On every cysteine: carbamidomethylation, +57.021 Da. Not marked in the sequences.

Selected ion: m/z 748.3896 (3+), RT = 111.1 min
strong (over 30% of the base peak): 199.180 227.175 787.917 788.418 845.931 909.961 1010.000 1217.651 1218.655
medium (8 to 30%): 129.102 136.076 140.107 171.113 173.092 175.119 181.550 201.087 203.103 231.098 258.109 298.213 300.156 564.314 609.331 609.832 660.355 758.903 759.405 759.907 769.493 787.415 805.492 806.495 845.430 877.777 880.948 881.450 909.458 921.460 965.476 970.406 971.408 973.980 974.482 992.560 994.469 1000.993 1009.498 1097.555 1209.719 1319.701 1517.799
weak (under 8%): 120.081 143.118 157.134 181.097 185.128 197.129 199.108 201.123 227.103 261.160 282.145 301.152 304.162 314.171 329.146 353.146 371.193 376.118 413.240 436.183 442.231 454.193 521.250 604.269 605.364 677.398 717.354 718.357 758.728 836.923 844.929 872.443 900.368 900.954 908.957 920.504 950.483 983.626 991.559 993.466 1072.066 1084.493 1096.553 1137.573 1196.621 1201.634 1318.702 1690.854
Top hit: unidentified

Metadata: The study's record names Escherichia coli and Homo sapiens. Sample conditions: strain: A549; material: cells; treatment: 4% formaldehyde fixation; dose: 1 mM labeling reagent; time: 30 min labeling; medium: Ham's F-12K with 10% FBS. The enzyme used for digestion was trypsin. Peptides were fragmented with HCD and the spectra were recorded on Orbitrap Eclipse.